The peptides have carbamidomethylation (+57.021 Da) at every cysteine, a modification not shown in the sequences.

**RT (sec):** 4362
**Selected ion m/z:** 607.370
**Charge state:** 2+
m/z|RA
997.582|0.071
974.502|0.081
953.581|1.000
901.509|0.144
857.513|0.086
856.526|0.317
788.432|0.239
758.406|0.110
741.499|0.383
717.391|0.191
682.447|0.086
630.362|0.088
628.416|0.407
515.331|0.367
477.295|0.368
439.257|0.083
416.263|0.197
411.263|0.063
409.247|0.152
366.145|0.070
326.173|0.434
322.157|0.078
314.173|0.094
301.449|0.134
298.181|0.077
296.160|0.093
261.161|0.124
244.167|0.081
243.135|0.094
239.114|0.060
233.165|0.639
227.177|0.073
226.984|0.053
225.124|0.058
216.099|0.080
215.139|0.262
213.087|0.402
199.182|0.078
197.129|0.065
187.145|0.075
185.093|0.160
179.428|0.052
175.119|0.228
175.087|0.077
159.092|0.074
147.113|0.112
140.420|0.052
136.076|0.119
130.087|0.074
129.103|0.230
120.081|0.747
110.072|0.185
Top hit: FLPDILVLQR
Probability correct: 0.99
Mods: none
Formula: C58H96N14O14
Theoretical neutral mass: 1212.7230 Da
Share of listed intensity explained: 62%
Fragment assignments: 953.58 = y8 | 120.08 = imm. F | 233.17 = a2 | 326.17 = internal LPD | 628.42 = y5 | 213.09 = internal PD | 741.50 = y6 | 477.30 = y8++ | 515.33 = y4 | 856.53 = y7 | 175.12 = y1 | 416.26 = y3 | 185.09 = internal PD-CO | 261.16 = b2 | 439.26 = internal LPDI | 199.18 = internal IL-CO | 227.18 = internal IL

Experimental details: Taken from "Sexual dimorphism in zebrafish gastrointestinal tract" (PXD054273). Derived from Danio rerio. Sample conditions: material: gastrointestinal tract. Proteins were proteolysed with trypsin. MS/MS on Q Exactive HF, fragmentation by HCD.